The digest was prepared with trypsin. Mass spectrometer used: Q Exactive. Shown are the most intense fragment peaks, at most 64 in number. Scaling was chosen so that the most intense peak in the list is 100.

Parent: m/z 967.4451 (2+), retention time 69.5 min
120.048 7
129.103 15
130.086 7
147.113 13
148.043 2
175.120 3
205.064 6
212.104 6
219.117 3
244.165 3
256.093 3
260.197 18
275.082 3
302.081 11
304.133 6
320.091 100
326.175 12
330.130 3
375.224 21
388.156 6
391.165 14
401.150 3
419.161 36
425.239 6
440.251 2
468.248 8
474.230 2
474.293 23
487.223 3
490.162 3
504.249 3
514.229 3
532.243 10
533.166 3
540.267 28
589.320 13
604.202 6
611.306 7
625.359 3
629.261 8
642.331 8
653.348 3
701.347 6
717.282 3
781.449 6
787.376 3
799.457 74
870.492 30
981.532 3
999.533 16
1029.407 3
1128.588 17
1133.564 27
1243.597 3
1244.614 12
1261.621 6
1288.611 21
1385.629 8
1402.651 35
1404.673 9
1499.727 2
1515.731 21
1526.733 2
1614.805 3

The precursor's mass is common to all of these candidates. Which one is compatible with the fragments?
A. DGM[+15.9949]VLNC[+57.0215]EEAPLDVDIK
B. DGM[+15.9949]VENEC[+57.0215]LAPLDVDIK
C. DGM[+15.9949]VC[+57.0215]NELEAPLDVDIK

DGM[+15.9949]VLNC[+57.0215]EEAPLDVDIK (A).

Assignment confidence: very strong
Peak annotations:
147.113,y1 +K
260.197,y2 +I
375.224,y3 +D
474.293,y4 +V
589.320,y5 +D
799.457,y7 +PL
870.492,y8 +A
999.533,y9 +E
1128.588,y10 +E
1288.611,y11 +C[+57.0215]
1402.651,y12 +N
1515.731,y13 +L
1614.805,y14 +V
320.091,b3 +DGM[+15.9949]
419.161,b4 +V
532.243,b5 +L
129.103,y1-H2O
130.086,y1-NH3
781.449,y7-H2O
981.532,y9-H2O
1385.629,y12-NH3
256.093,b3-CH4SO
302.081,b3-H2O
401.150,b4-H2O
468.248,b5-CH4SO
514.229,b5-H2O
629.261,b6-NH3
391.165,a4
504.249,a5
205.064,internal GM[+15.9949]
275.082,internal NC[+57.0215]
304.133,internal GM[+15.9949]V
330.130,internal EEA
425.239,internal PLDV
490.162,internal C[+57.0215]EEA
533.166,internal NC[+57.0215]EE
540.267,internal PLDVD
653.348,internal PLDVDI